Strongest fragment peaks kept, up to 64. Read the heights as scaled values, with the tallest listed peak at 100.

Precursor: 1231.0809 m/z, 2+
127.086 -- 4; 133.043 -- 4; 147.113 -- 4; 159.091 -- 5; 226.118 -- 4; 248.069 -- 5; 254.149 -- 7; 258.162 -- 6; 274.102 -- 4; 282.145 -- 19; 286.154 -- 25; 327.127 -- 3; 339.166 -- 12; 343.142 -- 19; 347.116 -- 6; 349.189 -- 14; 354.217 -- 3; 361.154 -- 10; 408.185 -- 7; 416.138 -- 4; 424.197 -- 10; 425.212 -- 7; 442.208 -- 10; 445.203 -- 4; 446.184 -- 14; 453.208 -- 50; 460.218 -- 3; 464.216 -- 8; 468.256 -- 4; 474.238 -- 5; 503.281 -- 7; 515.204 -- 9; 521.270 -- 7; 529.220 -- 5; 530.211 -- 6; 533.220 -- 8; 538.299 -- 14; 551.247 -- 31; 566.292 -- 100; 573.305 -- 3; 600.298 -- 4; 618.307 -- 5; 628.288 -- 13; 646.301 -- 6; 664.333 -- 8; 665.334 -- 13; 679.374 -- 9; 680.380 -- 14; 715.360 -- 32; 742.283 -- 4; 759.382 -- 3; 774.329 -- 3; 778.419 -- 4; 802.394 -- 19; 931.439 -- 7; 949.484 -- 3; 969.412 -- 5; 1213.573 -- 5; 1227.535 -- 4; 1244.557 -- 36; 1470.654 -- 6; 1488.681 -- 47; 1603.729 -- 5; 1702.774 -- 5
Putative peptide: VWC[+57.0215]SIIVDPFPSEESPDNIEK [very strong, 99%]
Modified residues: carbamidomethylation on C3
Molecular formula: C110H165N25O37S
Theoretical neutral mass: 2460.1519 Da
Precursor error: -1.9 ppm
Explained intensity: 42%
Cleavages seen: 13 of 20
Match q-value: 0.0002
Residues the ladder does not order: V1-W2, V7-D8, P9-F10, P11-E13, N18-E20
Fragment assignments: C(cam) immonium at 133.04 | y1 at 147.11 | W immonium at 159.09 | a2 at 258.16 | b2 at 286.15 | internal-PDN at 327.13 | internal-C[+57.0215]SI-H2O at 343.14 | internal-C[+57.0215]SI at 361.15 | b3 at 446.18 | internal-C[+57.0215]SII at 474.24 | y4 at 503.28 | b4-H2O at 515.20 | internal-PSEES at 530.21 | b4 at 533.22 | y5-H2O at 600.30 | y5 at 618.31 | b5-H2O at 628.29 | b5 at 646.30 | y6 at 715.36 | b6 at 759.38 | y7 at 802.39 | y8 at 931.44 | y11-NH3 at 1227.54 | y11 at 1244.56 | y13 at 1488.68 | y15 at 1702.77

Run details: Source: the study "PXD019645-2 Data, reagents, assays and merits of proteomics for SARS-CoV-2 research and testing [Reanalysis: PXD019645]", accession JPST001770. Proteins were cut into peptides with trypsin. Data acquired on Orbitrap Fusion Lumos.